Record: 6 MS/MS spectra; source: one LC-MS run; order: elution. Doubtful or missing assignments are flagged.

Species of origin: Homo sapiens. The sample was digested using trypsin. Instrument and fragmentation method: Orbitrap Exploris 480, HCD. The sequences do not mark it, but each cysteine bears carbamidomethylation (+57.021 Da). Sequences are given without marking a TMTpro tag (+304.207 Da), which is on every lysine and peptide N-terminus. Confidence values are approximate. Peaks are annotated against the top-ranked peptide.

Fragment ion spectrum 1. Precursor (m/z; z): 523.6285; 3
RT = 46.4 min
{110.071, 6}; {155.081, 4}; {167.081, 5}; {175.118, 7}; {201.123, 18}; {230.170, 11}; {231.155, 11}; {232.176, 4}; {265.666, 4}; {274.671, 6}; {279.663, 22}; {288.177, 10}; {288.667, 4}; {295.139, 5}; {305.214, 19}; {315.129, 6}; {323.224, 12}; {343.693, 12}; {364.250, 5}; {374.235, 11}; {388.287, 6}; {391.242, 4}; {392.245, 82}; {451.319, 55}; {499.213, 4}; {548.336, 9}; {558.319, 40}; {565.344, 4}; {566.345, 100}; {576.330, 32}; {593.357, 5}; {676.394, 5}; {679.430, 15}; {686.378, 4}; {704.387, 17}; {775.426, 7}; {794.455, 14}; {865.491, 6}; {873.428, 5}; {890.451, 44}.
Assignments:
  566.345 y2
  392.245 b1
  451.319 y1
  890.451 b6
  558.319 b3-18
  576.330 b3
  305.214 tag ion
  704.387 b4
  679.430 y3
  794.455 y4
  548.336 a3
  775.426 b5
  315.129 internal-QAD
  865.491 y5
  676.394 a4
  873.428 b6-17
  364.250 a1
  499.213 internal-PSQAD
  686.378 b4-18
Top hit: SPSQADIN[Deamidated]K
Est. probability: 99%
Other candidates: nothing close
Modifications: deamidation on N8
Molecular formula: C55[13C]14H115N13[15N]4O23
Bonds covered: 7 of 8

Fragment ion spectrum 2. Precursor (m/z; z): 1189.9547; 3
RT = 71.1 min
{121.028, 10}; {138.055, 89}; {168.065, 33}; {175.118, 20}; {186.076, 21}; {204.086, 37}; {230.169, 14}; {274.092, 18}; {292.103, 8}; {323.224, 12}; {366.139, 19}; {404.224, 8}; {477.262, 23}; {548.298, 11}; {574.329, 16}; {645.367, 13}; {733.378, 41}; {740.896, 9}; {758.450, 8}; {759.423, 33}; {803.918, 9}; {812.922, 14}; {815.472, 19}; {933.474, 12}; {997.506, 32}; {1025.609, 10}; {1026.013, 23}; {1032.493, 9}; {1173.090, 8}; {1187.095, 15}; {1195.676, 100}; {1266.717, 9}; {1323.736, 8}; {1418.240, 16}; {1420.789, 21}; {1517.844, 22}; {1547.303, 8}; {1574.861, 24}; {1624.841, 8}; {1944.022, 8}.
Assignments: no ion series assigned
Top hit: none found

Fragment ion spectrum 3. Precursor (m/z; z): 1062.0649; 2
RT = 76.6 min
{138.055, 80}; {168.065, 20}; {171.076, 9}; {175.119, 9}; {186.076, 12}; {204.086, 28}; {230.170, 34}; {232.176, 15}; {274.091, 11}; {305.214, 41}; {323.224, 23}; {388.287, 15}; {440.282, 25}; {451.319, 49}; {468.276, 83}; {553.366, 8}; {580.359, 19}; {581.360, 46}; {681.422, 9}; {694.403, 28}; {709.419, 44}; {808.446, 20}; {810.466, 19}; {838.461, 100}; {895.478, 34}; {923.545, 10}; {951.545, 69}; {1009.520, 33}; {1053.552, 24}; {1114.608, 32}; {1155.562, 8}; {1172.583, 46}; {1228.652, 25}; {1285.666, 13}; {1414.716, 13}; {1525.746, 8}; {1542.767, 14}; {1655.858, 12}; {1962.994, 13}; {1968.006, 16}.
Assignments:
  838.461 b4
  468.276 b1
  951.545 b5
  451.319 y1
  581.360 b2
  1172.583 y7
  709.419 b3
  305.214 tag ion
  895.478 y5
  1009.520 y6
  1114.608 b6
  694.403 y3
  440.282 a1
  1228.652 b7
  1053.552 parent-17^2
  808.446 y4
  580.359 y2
  810.466 a4
  1542.767 y10
  1285.666 y8
  1414.716 y9
  1655.858 y11
  923.545 a5
  681.422 a3
  1155.562 y7-17
  553.366 a2
  1525.746 b10-18
Top hit: YLQEIYNSNNQ[Deamidated]K
Est. probability: 95%
Other candidates: nothing close
Modifications: deamidation on Q11
Molecular formula: C82[13C]14H149N19[15N]4O30
Bonds covered: 11 of 11

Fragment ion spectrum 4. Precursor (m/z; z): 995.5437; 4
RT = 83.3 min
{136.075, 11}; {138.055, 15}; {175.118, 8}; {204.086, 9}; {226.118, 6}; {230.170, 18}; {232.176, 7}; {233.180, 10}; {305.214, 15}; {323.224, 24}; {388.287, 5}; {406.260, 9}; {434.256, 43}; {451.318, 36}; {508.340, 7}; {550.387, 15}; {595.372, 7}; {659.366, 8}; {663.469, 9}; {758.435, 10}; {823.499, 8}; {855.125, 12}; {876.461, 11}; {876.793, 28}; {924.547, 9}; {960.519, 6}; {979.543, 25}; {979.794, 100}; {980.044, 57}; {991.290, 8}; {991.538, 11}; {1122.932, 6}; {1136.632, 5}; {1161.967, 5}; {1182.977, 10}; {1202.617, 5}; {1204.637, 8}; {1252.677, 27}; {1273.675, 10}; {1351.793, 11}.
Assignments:
  434.256 b1
  451.318 y1
  550.387 y2
  305.214 tag ion
  1351.793 y9
  136.075 imm Y
  758.435 b4
  663.469 y3
  924.547 y5
  406.260 a1
  659.366 b3
  823.499 y4
Top hit: EPQVYTLPPSREEM[Oxidation]TKN[Deamidated]QVSLTCLVK as its M+2 isotope
Est. probability: 80%
Other candidates: EPQVYTLPPSREEM[Oxidation]TKNQ[Deamidated]VSLTCLVK as its M+2 isotope (5%); another sequence or form (15%)

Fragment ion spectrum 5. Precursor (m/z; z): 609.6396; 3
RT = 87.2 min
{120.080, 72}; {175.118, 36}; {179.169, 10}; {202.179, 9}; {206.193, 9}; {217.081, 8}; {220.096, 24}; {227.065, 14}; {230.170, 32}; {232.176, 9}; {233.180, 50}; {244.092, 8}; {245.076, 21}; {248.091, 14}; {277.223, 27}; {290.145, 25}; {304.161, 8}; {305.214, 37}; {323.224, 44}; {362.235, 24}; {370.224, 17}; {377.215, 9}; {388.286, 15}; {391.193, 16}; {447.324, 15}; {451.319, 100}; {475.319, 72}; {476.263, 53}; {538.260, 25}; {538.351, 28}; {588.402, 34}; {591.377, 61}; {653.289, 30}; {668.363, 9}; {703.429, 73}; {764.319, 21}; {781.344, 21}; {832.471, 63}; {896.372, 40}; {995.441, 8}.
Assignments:
  703.429 b4
  475.319 b2
  120.080 imm F
  832.471 b5
  896.372 y7
  305.214 tag ion
  175.118 y1
  588.402 b3
  653.289 y5
  538.260 y4
  290.145 y2
  362.235 b1
  764.319 y6-17
  245.076 internal-DE
  781.344 y6
  391.193 y3
  447.324 a2
  227.065 internal-DE-18
  995.441 y8
  217.081 internal-TN[Deamidated]
  244.092 internal-N[Deamidated]Q
Top hit: GLIDEVN[Deamidated]QDFTN[Deamidated]R
Est. probability: 98%
Other candidates: nothing close
Modifications: deamidation on N7 and deamidation on N12
Molecular formula: C72[13C]7H124N18[15N]2O29
Bonds covered: 12 of 12

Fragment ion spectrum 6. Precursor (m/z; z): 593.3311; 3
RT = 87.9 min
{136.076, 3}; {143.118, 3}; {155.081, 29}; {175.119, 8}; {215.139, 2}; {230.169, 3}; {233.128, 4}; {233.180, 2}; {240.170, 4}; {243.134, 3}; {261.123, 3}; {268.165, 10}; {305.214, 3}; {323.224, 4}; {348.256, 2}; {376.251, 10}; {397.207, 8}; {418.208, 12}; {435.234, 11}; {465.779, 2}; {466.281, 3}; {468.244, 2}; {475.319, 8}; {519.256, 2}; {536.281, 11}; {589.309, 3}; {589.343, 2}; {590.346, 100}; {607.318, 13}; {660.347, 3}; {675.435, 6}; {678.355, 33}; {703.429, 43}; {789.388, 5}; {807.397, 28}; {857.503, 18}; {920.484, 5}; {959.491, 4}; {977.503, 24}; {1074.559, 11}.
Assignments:
  590.346 b3
  703.429 b4
  678.355 y6
  155.081 internal-PG
  807.397 y7
  977.503 y9
  857.503 b6
  607.318 y5
  418.208 y3-17
  435.234 y3
  536.281 y4
  1074.559 y10
  268.165 internal-IPG
  376.251 b1
  175.119 y1
  475.319 b2
  397.207 internal-PGLE
  675.435 a4
  920.484 y8
  789.388 y7-18
  959.491 y9-18
  233.128 internal-PY-28
  243.134 internal-LE
  305.214 tag ion
  136.076 imm Y
  261.123 internal-PY
  660.347 y6-18
  589.309 y5-18
  468.244 internal-PGLEA
  348.256 a1
  215.139 internal-LE-28
  519.256 y4-17
Top hit: AVDIPGLEAATPYR as its M+1 isotope
Est. probability: 99%
Other candidates: nothing close
Modifications: only the fixed ones
Molecular formula: C74[13C]7H130N18[15N]2O24
Bonds covered: 12 of 13